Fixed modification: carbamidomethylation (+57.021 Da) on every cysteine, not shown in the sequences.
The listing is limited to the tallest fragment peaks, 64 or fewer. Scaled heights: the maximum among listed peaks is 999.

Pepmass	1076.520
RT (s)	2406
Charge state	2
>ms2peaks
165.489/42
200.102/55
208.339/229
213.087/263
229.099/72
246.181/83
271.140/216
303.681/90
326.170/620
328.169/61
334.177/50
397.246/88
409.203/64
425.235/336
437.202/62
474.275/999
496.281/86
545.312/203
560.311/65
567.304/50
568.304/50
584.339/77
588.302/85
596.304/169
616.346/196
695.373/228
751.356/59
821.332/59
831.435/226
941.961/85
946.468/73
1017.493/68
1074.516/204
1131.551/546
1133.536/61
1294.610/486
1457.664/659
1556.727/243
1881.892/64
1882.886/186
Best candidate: AAQPDIVYYGGADSQAAPMVK, firm
Modifications: none
Molecular formula: C95H146N24O31S
Monoisotopic mass: 2151.0307 Da
Residues the ladder does not order: A1-Q3, P4-I6, S14-Q15, P18-M19, V20-K21
Peaks accounted for: internal AQ 200.102 | internal PD 213.087 | internal PM 229.099 | y2+ 246.181 | b3+ 271.140 | internal PDI 326.170 | internal PMV 328.169 | internal PDIV 425.235 | y4+ 474.275 | y5+ 545.312 | a6+ 568.304 | internal PDIVY 588.302 | b6+ 596.304 | y6+ 616.346 | b7+ 695.373 | y8+ 831.435 | y9+ 946.468 | y10+ 1017.493 | y11+ 1074.516 | y12+ 1131.551 | y13+ 1294.610 | y14+ 1457.664 | y15+ 1556.727 | y18+ 1881.892

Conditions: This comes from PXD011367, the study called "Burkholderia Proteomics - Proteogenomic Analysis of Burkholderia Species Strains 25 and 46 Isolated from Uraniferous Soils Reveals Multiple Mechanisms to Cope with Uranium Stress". organism=Burkholderia sp. H5.7(2011). The protein sample was treated with trypsin for digestion. Note that the instrument was Q Exactive.